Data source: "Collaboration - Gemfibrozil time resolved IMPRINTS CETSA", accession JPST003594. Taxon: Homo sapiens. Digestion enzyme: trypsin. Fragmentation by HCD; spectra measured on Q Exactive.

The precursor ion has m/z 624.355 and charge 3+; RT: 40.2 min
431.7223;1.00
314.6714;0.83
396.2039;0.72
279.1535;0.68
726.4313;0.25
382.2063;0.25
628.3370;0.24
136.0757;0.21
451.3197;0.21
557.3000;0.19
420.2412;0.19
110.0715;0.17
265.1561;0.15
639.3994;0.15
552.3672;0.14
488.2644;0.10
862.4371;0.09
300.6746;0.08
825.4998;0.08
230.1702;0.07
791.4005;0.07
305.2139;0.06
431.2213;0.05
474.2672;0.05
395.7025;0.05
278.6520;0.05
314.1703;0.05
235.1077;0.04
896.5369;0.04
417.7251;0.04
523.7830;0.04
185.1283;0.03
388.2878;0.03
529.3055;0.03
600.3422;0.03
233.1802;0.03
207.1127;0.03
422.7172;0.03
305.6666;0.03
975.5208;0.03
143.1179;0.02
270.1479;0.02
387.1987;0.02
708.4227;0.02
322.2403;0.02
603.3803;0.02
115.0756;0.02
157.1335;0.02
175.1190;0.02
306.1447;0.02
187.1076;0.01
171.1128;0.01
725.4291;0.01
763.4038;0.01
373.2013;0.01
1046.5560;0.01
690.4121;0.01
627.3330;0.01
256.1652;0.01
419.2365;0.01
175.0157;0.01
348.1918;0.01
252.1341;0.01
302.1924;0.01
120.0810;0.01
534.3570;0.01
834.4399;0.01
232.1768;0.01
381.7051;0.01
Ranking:
1) [+304.2071]-DHAYALAVSSTK[+304.2071]: 99%
PTMs: a TMTpro tag on the N-terminus and a TMTpro tag on K12; Calculated monoisotopic mass: 1870.0446 Da; Intensity explained: 84%; Protein match: 3-oxoacyl-[acyl-carrier-protein] synthase, mitochondrial (OXSM, Q9NWU1); Protein's organism: Homo sapiens; Observed mass: 1870.043 Da; Order taken from the database: none
Fragment assignments: 431.7223 is b5++ | 314.6714 is b3++ | 396.2039 is b4++ | 279.1535 is b2++ | 726.4313 is y4 | 628.3370 is b3 | 136.0757 is immonium Y | 451.3197 is y1 | 557.3000 is b2 | 420.2412 is b1 | 110.0715 is immonium H | 639.3994 is y3 | 552.3672 is y2 | 488.2644 is b6++ | 862.4371 is b5 | 825.4998 is y5 | 791.4005 is b4 | 305.2139 is whole tag | 235.1077 is AY internal | 896.5369 is y6 | 523.7830 is b7++ | 185.1283 is AL internal | 529.3055 is a2 | 600.3422 is a3 | 207.1127 is AY-CO internal | 422.7172 is b5-H2O++ | 305.6666 is b3-H2O++ | 975.5208 is b6 | 143.1179 is AV-CO internal | 270.1479 is b2-H2O++ | 387.1987 is b4-H2O++ | 708.4227 is y4-H2O | 157.1335 is AL-CO internal | 306.1447 is AYA internal | 187.1076 is VS internal | 171.1128 is AV internal | 763.4038 is a4 | 1046.5560 is b7 | 256.1652 is ALA internal | 348.1918 is YAL internal | 534.3570 is y2-H2O | 834.4399 is a5